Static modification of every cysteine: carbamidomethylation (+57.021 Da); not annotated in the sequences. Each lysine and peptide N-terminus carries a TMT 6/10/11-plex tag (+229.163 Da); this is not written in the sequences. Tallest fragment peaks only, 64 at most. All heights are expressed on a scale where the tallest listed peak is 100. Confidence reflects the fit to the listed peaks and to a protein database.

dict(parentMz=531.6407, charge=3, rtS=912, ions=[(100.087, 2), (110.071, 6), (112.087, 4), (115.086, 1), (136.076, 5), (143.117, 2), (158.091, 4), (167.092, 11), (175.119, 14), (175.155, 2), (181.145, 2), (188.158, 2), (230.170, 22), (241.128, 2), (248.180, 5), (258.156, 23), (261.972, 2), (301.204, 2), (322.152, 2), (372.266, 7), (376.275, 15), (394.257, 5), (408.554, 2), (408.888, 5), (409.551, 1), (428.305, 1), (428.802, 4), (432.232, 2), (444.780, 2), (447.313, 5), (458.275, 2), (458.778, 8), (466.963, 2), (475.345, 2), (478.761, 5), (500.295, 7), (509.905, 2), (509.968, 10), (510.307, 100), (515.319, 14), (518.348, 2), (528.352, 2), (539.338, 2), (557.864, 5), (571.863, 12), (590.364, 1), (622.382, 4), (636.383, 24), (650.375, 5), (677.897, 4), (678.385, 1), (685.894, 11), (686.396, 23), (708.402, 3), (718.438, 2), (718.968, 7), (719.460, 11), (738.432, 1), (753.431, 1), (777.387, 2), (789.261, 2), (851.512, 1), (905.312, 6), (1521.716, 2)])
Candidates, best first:
  AKEELLEM[Oxidation]R [very high, 99%]
Modifications: oxidation on M8 | Theoretical neutral mass: 1591.9009 Da | Precursor mass error: -0.4 ppm | Bond coverage: 7 of 8 | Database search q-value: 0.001 | Protein match: Translation initiation factor IF-1 (infA, A0A222EWK8) | Residues: 2-10 | Taxon: Qipengyuania flava | Residues whose order the peaks leave open: K2-E3
Marked peaks: {"y1 +R": 175.119, "y2 +M[Oxidation]": 322.152, "b1 +A": 301.204, "b3^2+ +KE": 394.257, "b4^2+ +E": 458.778, "b5^2+ +L": 515.319, "b6^2+ +L": 571.863, "b7^2+ +E": 636.383, "y1-NH3": 158.091, "y2-CH4SO": 258.156, "precursor-CH4SO^3+": 510.307, "immonium R-NH3": 112.087, "intact tag": 230.170}

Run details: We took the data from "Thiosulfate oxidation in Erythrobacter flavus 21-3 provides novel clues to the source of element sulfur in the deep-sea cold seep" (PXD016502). The sample analysed here came from Qipengyuania flava. Experimental condition: strain: 21-3; genome: CP032228; material: cells; genotype: wild type; medium: 2216E marine broth in artificial seawater. Digestion: trypsin. Tandem mass spectra were obtained on Q Exactive Plus by means of HCD fragmentation.